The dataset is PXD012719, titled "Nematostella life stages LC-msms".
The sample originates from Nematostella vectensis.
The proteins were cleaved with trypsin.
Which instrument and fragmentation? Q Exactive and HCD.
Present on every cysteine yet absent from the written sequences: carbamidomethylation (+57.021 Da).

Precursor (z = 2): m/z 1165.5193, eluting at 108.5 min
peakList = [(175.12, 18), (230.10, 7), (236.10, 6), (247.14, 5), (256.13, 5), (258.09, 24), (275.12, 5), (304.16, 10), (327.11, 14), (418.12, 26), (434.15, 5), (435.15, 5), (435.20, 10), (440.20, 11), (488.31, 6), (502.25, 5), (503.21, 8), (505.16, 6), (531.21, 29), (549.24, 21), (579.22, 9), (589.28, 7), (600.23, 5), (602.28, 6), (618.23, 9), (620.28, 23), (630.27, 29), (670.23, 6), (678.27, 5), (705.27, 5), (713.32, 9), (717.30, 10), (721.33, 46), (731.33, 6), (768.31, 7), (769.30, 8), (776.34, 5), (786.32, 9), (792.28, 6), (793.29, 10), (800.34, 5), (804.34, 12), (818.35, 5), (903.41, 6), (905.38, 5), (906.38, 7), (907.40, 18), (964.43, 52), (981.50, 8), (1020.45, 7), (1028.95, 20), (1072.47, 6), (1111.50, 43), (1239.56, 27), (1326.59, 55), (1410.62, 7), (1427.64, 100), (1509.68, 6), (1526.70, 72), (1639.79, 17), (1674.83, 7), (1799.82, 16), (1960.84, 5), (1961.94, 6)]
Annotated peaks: 175.12 [y1] | 304.16 [y2] | 435.20 [y3] | 549.24 [y4] | 620.28 [y5] | 721.33 [y6] | 907.40 [y7] | 964.43 [y8] | 1111.50 [y9] | 1239.56 [y10] | 1326.59 [y11] | 1427.64 [y12] | 1526.70 [y13] | 1639.79 [y14] | 1799.82 [y15] | 1028.95 [y17^2] | 1072.47 [y18^2] | 804.34 [b7] | 903.41 [b8] | 1410.62 [y12-NH3] | 1509.68 [y13-NH3] | 1020.45 [y17-NH3^2] | 256.13 [b3-H2O] | 786.32 [b7-H2O] | 776.34 [a7] | 230.10 [int PC-CO] | 258.09 [int PC] | 418.12 [int PCC] | 434.15 [int CCI] | 505.16 [int SPCC] | 531.21 [int PCCI] | 630.27 [int PCCIV] | 731.33 [int PCCIVT]
Matches:
1. VSSPCCIVTSQFGWTANMER (high)
Mods: only the fixed ones | Formula: C98H152N28O32S3 | Monoisotopic mass: 2329.0290 Da | Error: -2.1 ppm | Explained intensity: 78% | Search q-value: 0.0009 | Protein match: Histidine kinase/HSP90-like ATPase domain-containing protein (NEMVEDRAFT_v1g178640, A7RJ66) | Location: 587-606 | Observed mass: 2329.024 Da